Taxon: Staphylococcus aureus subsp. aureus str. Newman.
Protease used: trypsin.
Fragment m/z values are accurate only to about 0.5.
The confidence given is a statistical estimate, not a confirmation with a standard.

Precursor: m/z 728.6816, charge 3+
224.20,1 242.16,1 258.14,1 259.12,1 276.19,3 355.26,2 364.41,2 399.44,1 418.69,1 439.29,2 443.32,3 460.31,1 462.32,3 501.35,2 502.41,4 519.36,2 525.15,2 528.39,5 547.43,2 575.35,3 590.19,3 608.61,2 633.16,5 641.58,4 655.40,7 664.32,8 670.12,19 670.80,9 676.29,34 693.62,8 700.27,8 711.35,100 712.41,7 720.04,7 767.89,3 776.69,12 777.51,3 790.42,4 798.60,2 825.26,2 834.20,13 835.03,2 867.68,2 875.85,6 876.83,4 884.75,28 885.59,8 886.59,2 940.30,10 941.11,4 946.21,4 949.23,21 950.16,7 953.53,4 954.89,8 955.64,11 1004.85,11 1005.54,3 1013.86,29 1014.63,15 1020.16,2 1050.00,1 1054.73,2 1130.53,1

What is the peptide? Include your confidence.
SAEETDNGVKVTYEAKGEEK - 0.99

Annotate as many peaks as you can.
276.19: y2; 462.32: y4; 790.42: y7; 953.53: y8; 641.58: y11++; 776.69: y14++; 834.20: y15++; 884.75: y16++; 949.23: y17++; 1013.86: y18++; 676.29: y18+++; 1130.53: b11; 954.89: b18++; 670.12: y18-H2O+++; 940.30: y17-H2O++ or y17-NH3++; 1004.85: y18-H2O++ or y18-NH3++

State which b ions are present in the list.
b11 and b18.